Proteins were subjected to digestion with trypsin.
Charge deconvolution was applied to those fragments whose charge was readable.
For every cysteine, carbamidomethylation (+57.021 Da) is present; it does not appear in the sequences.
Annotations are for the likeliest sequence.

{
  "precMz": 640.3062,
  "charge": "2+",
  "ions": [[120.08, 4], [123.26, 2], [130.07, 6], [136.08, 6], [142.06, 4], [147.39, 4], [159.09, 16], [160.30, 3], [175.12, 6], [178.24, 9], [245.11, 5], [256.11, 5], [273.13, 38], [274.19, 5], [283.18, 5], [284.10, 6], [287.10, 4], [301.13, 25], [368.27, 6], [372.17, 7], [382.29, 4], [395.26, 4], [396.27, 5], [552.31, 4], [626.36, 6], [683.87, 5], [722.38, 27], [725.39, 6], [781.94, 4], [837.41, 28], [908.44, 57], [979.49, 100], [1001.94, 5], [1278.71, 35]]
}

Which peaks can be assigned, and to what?
175.12 y1 +R; 274.19 y2 +V; 722.38 y6; 837.41 y7 +N(deam); 908.44 y8 +A; 979.49 y9 +A; 301.13 b2 +NW; 372.17 b3 +A; 284.10 b2-NH3; 273.13 a2; 136.08 imm(Y); 159.09 imm(W)

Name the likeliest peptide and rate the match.
NWAAN(deam)GYVEVR
Probability: 0.99

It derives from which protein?
Protein phosphatase 1 regulatory subunit 12B isoform X1 (LOC118266750, A0A9R0D0Q1, Spodoptera frugiperda), residues 185 to 195; it is shared, with other genes numbering 2.

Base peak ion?
m/z 979.49 is due to y9, that is, the last 9 residues (AANGYVEVR), charge 1+.

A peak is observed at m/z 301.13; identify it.
Peak m/z 301.13 -> b2: the first 2 residues (NW), charge 1+.